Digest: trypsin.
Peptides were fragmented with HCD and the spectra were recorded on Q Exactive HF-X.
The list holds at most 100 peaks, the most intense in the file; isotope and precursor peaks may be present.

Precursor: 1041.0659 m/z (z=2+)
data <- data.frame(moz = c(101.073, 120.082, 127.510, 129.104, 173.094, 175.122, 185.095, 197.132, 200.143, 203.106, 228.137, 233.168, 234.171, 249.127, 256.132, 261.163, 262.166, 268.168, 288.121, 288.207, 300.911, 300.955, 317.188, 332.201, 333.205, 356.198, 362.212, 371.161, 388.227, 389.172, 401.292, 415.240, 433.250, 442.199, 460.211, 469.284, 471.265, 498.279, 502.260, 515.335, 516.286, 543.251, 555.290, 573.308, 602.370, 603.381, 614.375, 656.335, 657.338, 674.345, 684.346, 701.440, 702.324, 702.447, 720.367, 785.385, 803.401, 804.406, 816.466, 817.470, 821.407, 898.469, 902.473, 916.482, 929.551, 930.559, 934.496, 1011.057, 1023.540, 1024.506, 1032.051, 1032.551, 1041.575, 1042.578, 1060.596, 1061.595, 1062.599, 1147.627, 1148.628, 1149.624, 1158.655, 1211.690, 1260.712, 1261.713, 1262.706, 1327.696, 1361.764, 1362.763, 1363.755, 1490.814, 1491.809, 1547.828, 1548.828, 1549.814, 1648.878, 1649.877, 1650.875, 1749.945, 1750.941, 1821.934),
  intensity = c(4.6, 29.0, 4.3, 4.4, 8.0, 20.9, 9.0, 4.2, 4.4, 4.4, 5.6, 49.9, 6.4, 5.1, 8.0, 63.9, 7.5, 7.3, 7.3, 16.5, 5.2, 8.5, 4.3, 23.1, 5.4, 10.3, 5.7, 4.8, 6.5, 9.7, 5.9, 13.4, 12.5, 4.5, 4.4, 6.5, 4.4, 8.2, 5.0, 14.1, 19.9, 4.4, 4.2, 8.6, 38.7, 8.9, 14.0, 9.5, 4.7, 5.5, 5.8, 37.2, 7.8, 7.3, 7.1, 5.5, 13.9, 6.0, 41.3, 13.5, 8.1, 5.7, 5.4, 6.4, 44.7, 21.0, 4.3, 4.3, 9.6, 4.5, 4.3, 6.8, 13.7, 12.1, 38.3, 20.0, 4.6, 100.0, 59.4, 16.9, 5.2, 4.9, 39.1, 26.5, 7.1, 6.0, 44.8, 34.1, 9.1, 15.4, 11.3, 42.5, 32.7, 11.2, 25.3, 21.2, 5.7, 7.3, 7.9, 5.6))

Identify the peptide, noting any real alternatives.
FLATTGETLSMLDVSNILR
Confidence in the match: 0.99

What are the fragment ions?
ion	m/z
immonium F	120.082
int(AT)	173.094
y1	175.122
int(TT-H2O)	185.095
int(NI-CO)	200.143
int(TT)	203.106
int(NI)	228.137
a2	233.168
a2+i	234.171
b2	261.163
b2+i	262.166
int(TGE)	288.121
y2	288.207
b3	332.201
b3+i	333.205
int(TTGE)	389.172
y3	401.292
b4-H2O	415.240
b4	433.250
y4	515.335
b5-H2O	516.286
b6-H2O	573.308
y5	602.370
y6	701.440
y6+i	702.447
b7	720.367
b8-H2O	803.401
b8-H2O+i	804.406
y7	816.466
y7+i	817.470
b8	821.407
y17-NH3^2	902.473
b9-H2O	916.482
y8	929.551
y8+i	930.559
b9	934.496
precursor-H2O^2	1032.051
precursor-NH3^2	1032.551
y9	1060.596
y9+i	1061.595
y9+2i	1062.599
y10	1147.627
y10+i	1148.628
y10+2i	1149.624
y11	1260.712
y11+i	1261.713
y11+2i	1262.706
y12	1361.764
y12+i	1362.763
y13	1490.814
y13+i	1491.809
y14	1547.828
y14+i	1548.828
y15	1648.878
y15+i	1649.877
y15+2i	1650.875

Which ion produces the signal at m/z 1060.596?
The ion y9 gives the peak at m/z 1060.596; it corresponds to the last 9 residues (MLDVSNILR), charge 1+.